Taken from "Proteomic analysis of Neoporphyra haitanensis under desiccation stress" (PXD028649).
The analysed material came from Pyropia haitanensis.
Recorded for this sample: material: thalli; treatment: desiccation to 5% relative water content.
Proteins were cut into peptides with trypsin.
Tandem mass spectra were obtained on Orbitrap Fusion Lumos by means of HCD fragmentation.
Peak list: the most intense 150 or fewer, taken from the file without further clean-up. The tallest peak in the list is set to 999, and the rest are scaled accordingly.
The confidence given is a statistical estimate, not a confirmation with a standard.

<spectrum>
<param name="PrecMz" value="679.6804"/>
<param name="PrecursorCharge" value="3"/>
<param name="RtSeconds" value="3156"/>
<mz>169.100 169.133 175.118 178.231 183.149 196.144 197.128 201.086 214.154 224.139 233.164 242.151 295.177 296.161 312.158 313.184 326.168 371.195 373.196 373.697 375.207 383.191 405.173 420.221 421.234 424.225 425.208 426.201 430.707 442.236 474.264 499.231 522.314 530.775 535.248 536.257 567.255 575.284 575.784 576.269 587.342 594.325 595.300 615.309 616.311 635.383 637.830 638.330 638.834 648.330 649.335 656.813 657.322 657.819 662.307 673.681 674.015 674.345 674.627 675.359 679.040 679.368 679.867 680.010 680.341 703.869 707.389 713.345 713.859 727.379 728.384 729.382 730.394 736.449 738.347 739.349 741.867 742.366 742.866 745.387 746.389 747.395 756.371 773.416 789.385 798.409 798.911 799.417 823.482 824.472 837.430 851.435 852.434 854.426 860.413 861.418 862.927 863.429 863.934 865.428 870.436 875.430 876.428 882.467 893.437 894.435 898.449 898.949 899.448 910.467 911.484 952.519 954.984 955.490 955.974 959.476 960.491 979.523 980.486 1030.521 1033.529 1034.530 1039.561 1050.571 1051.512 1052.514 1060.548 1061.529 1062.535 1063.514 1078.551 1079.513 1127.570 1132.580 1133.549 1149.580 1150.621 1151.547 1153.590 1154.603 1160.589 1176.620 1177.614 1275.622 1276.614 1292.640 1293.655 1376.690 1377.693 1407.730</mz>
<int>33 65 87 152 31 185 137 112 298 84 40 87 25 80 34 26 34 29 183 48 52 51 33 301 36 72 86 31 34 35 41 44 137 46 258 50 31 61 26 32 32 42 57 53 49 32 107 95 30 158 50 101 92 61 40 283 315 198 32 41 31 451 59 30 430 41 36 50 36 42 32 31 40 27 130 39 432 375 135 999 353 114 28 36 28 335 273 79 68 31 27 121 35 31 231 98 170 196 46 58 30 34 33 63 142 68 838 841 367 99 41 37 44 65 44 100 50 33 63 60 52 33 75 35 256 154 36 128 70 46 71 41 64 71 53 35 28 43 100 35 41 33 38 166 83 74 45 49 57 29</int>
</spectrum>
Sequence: no confident match
Observed mass: 2036.019 Da